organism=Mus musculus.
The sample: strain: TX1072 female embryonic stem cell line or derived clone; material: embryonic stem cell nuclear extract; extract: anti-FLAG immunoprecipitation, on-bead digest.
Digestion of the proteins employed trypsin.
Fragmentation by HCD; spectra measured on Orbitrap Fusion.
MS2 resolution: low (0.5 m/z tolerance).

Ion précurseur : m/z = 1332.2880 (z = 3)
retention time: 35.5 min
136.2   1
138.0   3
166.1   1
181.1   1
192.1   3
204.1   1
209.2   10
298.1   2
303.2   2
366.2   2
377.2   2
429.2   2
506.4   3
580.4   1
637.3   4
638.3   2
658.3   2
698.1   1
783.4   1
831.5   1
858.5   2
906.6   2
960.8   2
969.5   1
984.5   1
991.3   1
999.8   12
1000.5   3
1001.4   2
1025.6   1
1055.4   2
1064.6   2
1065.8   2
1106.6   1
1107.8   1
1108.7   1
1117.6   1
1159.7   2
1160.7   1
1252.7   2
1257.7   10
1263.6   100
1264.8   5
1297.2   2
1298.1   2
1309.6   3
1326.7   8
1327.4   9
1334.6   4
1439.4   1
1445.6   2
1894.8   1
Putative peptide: AHPAEMPKEDSTTFANREDSVVAETQLASHSPEEQR
Est. probability: 0.90
Chemical formula: C166H260N50O63S
Calculated mass: 3993.8399 Da
Mass error: +0.6 ppm
Backbone bonds with an ion: 4 of 35
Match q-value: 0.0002
Protein match: LIM domain only 7 (Lmo7, A0AAQ4VMW3)
Position in protein: 783-818
Organism: Mus musculus
Measured neutral mass: 3993.842 Da
Residues the ladder does not order: A1-H2, P3-A4, P7-R36
Peak identities:
ion	m/z
b2	209.2
b4	377.2
b5	506.4
b6	637.3
b2-NH3	192.1
precursor-H2O+++	1326.7
b6 iso1	638.3